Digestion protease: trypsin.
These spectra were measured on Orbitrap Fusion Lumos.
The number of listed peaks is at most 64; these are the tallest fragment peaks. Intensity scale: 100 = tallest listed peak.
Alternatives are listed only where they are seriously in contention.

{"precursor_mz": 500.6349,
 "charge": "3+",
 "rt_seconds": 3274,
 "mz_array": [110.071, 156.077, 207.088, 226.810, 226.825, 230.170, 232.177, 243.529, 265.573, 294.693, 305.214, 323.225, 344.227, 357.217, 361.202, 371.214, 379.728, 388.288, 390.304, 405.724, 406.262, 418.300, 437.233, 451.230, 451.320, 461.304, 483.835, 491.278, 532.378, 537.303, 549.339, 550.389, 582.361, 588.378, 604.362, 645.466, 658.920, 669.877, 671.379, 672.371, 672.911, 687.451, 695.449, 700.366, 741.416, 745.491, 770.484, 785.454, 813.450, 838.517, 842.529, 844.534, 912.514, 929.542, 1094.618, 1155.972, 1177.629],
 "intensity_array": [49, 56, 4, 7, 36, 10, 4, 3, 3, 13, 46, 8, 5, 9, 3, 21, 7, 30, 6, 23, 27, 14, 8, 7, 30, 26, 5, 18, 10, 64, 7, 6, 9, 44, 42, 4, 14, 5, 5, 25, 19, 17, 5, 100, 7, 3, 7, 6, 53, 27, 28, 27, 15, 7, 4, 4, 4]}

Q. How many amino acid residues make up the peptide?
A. It has 7 residues.

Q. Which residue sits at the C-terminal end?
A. H (histidine).

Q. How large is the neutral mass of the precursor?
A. With 1.00728 as the proton mass, (m/z − 1.00728) × 3 = 1498.883 Da.

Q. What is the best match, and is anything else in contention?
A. [TMTpro]-TMYIVK[TMTpro]H
Reliability: almost certain

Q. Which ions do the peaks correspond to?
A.
m/z 110.071: imm H
m/z 156.077: y1
m/z 294.693: y2^2
m/z 305.214: tag ion
m/z 344.227: y3^2
m/z 406.262: b1
m/z 532.378: internal-VK[TMTpro]
m/z 537.303: b2
m/z 588.378: y2
m/z 645.466: internal-IVK[TMTpro]
m/z 672.371: a3
m/z 672.911: b6^2
m/z 687.451: y3
m/z 700.366: b3
m/z 785.454: a4
m/z 813.450: b4
m/z 912.514: b5

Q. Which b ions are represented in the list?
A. b1, b2, b3, b4, b5 and b6.